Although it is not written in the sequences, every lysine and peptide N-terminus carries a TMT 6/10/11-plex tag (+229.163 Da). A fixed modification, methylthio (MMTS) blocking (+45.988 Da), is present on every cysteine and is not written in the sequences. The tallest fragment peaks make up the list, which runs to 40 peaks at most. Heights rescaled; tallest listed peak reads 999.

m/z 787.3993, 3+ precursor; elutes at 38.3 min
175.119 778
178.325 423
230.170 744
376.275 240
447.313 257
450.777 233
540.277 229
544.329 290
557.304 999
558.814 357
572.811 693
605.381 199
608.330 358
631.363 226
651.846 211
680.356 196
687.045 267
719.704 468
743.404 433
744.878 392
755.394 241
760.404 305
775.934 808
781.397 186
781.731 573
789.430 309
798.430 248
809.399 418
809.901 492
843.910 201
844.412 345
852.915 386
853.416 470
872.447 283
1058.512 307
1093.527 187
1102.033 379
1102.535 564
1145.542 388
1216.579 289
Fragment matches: y1 +R (175.119); y5 (557.304); y7 +SV (743.404); y8 +E (872.447); y10 +GE (1058.512); y11 +S (1145.542); y12 +A (1216.579); b9 2+ (572.811); b10 2+ +A (608.330); b11 2+ +S (651.846); b12 2+ +G (680.356); b13 2+ +E (744.878); b14 2+ +E (809.399); b15 2+ +S (852.915); y5-NH3 (540.277); b6-NH3 (798.430); b15-H2O 2+ (843.910); parent-H2O 3+ (781.397); parent-NH3 3+ (781.731); whole tag (230.170); b14 2+ isotope (809.901); b15-H2O 2+ isotope (844.412); b15 2+ isotope (853.416)
First choice: VERGGSISEASGEESVPLGDR
Confidence: strong
Mods: only the fixed ones; Calculated mass: 2359.1818 Da; Precursor error: -2.4 ppm; Backbone bonds with an ion: 9 of 20; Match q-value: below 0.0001; Protein: Junctional sarcoplasmic reticulum protein 1 (Jsrp1, Q3MI48); Protein's organism: Mus musculus; Neutral mass: 2359.176 Da

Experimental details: The sample is from Mus musculus. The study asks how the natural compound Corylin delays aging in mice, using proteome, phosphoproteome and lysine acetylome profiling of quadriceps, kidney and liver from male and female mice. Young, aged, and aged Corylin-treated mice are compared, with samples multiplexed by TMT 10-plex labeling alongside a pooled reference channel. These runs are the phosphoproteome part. Sample conditions: strain: C57BL/6J; material: quadriceps muscle; extract: TiO2 phosphopeptide enrichment (acetyl-lysine flow-through); sex: female; mixed groups: young, aged, aged + Corylin, pooled reference. Digestion protease: trypsin. Tandem mass spectra were obtained on Orbitrap Fusion Lumos.